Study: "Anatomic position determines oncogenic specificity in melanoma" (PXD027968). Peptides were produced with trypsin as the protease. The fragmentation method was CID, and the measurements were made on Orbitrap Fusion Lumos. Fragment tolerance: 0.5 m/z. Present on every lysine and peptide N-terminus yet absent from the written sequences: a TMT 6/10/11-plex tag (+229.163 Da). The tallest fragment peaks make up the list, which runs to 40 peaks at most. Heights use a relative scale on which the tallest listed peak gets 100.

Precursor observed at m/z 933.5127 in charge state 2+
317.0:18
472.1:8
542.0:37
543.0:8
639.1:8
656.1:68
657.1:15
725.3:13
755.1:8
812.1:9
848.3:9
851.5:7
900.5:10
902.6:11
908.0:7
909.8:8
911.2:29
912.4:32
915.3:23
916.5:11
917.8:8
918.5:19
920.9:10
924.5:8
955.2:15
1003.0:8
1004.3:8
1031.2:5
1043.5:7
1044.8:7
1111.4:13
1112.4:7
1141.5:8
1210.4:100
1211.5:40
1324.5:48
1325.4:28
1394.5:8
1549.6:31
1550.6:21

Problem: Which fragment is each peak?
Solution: 317.0 [y3], 542.0 [y5], 656.1 [y6], 755.1 [y7], 955.2 [y9], 1141.5 [y11], 1394.5 [y14], 472.1 [b2], 725.3 [b5], 812.1 [b6], 911.2 [b7], 1111.4 [b9], 1210.4 [b10], 1324.5 [b11], 1549.6 [b13], 639.1 [y6-17], 924.5 [parent-18(2+)], 543.0 [y5 isotope], 657.1 [y6 isotope], 1112.4 [b9 isotope], 1211.5 [b10 isotope], 1325.4 [b11 isotope], 1550.6 [b13 isotope]

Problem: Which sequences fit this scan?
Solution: IEPGVSVSLVNPQPSN (99%)

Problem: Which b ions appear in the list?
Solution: b2, b5, b6, b7, b9, b10, b11 and b13.